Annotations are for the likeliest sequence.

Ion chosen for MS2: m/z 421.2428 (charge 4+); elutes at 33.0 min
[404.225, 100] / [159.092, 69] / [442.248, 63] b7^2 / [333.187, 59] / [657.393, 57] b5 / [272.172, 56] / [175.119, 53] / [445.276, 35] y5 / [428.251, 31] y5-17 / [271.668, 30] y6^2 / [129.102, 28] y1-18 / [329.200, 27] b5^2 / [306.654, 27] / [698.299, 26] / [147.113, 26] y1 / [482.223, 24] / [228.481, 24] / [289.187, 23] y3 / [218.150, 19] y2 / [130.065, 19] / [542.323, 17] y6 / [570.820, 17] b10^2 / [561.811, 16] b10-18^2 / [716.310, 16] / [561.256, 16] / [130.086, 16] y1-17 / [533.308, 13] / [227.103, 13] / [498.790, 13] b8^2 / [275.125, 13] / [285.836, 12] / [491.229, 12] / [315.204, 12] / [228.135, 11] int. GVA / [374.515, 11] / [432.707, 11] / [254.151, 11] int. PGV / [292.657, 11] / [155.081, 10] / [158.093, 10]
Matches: {"HLRLHPELSGPGVAAK": 0.99}
PTMs: none; Calculated mass: 1680.9424 Da; Precursor error: -0.2 ppm; Explained intensity: 42%; Bond coverage: 8 of 15; Measured neutral mass: 1680.942 Da; Residues the ladder does not order: H1-H5, P6-E7, S9-G10, G12-V13

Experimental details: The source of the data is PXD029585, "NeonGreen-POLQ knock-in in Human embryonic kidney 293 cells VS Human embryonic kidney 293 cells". The sample analysed here came from Homo sapiens. Recorded for this sample: strain: HEK-293T; material: nuclear extract; extract: mNeonGreen-Trap immunoprecipitation. The proteins had been digested by trypsin. Precursors were fragmented using HCD; instrument: Orbitrap Exploris 480.